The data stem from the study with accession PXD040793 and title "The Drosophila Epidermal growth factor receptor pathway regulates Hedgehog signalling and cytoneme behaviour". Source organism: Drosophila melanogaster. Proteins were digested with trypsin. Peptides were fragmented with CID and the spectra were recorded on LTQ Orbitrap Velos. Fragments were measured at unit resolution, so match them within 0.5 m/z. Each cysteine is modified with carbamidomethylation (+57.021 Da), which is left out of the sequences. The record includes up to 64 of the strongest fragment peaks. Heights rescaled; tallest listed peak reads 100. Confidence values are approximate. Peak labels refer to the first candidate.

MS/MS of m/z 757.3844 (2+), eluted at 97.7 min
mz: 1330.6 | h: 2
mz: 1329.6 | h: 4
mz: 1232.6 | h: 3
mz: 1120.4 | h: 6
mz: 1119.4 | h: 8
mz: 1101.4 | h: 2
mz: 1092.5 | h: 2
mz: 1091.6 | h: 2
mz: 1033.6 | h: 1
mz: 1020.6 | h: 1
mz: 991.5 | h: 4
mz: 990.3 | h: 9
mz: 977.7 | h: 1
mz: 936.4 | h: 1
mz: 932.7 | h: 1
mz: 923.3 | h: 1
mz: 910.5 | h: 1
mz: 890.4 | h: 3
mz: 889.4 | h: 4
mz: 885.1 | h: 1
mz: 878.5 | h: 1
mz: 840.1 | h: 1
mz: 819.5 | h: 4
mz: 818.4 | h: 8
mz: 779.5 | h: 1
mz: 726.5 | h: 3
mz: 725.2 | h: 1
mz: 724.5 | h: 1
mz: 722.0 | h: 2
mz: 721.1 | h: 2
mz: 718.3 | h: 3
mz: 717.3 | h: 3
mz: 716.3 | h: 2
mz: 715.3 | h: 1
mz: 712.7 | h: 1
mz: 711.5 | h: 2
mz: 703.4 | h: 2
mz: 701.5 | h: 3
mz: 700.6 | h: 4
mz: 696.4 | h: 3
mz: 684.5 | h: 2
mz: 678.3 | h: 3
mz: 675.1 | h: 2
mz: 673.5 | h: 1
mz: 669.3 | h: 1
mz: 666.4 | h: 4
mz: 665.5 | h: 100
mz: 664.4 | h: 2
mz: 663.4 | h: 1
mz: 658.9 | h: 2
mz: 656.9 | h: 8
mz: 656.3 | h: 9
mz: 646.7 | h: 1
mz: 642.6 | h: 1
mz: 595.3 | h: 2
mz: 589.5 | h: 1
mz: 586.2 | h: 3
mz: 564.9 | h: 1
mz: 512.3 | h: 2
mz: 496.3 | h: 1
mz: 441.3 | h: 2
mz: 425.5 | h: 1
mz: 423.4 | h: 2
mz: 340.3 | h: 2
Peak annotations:
mz,ion
586.2,y4
717.3,y5 +M
818.4,y6 +T
889.4,y7 +A
990.3,y8 +T
1119.4,y9 +E
1232.6,y10 +L
1329.6,y11 +P
665.5,y11^2
696.4,b7
1091.6,b10 +TMY
1101.4,y9-H2O
656.3,y11-H2O^2
678.3,b7-H2O
819.5,y6 13C
890.4,y7 13C
1092.5,b10 13C
1120.4,y9 13C
1330.6,y11 13C
Peptide call: IAPLETATMYEFK, probability 99%
Mods: none
Monoisotopic mass: 1512.7534 Da
Mass error: +0.5 ppm
Intensity explained: 67%
Backbone bonds with an ion: 9 of 12
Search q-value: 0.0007
Source protein: Interference hedgehog (ihog, Q9VM64)